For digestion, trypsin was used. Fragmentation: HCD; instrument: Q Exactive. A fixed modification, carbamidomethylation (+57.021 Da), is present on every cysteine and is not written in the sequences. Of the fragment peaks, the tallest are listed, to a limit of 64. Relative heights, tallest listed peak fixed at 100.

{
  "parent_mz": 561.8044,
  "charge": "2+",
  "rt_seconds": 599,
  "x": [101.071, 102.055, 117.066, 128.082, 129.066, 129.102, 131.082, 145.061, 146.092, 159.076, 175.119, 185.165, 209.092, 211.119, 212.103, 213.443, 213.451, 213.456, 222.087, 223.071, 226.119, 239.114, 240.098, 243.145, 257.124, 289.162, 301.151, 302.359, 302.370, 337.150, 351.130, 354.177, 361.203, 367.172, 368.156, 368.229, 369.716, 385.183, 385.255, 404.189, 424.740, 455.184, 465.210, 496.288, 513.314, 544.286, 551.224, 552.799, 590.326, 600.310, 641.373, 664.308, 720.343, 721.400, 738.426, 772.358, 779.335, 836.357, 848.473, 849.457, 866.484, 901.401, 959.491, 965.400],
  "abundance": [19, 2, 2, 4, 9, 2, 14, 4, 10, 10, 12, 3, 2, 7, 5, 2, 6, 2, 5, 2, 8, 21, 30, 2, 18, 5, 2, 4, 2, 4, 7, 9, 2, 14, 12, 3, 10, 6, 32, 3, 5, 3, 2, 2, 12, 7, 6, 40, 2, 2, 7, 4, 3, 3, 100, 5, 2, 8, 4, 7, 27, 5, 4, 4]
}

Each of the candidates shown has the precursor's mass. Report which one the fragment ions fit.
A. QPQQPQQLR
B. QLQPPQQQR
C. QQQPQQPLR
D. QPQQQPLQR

Answer: C (QQQPQQPLR). Match counts for b and y ions: 4 for A, 1 for B, 9 for C and 5 for D.

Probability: 0.99
Matched peaks: 101.071 a1 | 175.119 y1 | 226.119 int. QP | 239.114 b2-H2O | 240.098 b2-NH3 | 257.124 b2 | 354.177 int. QQP | 361.203 y6-NH3 2+ | 367.172 b3-H2O | 368.156 b3-NH3 | 368.229 y3-NH3 | 369.716 y6 2+ | 385.183 b3 | 385.255 y3 | 465.210 b4-NH3 | 496.288 y4-NH3 | 513.314 y4 | 552.799 p-H2O 2+ | 641.373 y5 | 720.343 b6-H2O | 721.400 y6-NH3 | 738.426 y6 | 849.457 y7-NH3 | 866.484 y7